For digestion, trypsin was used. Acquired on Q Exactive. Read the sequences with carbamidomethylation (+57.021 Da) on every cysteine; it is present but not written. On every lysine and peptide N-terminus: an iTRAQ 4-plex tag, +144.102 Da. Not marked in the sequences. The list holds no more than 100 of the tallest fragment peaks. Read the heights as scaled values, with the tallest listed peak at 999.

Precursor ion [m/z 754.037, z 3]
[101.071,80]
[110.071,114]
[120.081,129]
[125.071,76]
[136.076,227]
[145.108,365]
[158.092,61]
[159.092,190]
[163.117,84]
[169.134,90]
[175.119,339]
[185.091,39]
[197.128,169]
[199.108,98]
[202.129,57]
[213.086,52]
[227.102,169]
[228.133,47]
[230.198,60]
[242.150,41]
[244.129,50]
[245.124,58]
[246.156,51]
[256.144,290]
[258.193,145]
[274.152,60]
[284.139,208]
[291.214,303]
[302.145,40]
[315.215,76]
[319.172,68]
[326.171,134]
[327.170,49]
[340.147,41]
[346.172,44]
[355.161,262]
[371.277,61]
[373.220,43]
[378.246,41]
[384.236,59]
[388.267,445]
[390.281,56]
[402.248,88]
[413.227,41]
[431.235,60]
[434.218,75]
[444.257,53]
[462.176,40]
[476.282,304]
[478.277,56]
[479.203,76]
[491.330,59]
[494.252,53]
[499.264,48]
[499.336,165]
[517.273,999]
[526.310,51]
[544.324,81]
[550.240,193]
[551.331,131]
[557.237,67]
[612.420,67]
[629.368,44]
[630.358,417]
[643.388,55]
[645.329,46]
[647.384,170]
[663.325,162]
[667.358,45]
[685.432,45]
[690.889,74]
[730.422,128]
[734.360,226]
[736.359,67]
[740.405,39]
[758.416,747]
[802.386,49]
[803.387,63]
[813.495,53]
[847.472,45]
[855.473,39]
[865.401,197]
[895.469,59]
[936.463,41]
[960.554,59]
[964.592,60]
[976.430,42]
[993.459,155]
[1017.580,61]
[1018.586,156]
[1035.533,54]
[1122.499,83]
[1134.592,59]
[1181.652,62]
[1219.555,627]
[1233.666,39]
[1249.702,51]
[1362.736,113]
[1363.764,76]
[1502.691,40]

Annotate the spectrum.
imm Q = 101.071 | tag ion = 145.108 | y1-NH3 = 158.092 | imm W = 159.092 | y1 = 175.119 | internal-PE-CO = 199.108 | b1 = 202.129 | internal-PE = 227.102 | internal-LQ = 242.150 | y2-NH3 = 245.124 | internal-PW-CO = 256.144 | internal-PW = 284.139 | y3-NH3 = 302.145 | b2 = 315.215 | y3 = 319.172 | internal-PEQ = 355.161 | b3-H2O = 384.236 | b3 = 402.248 | y4-NH3 = 462.176 | y4 = 479.203 | b4-H2O = 499.264 | b4 = 517.273 | y5 = 550.240 | internal-PEQMA = 557.237 | b5 = 630.358 | y6 = 663.325 | a6 = 730.422 | y7 = 734.360 | b6-H2O = 740.405 | b6 = 758.416 | b7 = 855.473 | y8 = 865.401 | y9-NH3 = 976.430 | y9 = 993.459 | y10 = 1122.499 | y11 = 1219.555 | y13 = 1502.691

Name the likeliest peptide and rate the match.
1. GLSDLQPWPEQMAIACGSR | 99%

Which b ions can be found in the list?
b1, b2, b3, b4, b5, b6 and b7.

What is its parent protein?
Dolichyl-phosphate beta-glucosyltransferase (Alg5, Q9DB25), residues 179 to 197.

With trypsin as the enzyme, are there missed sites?
Missed cleavages: none.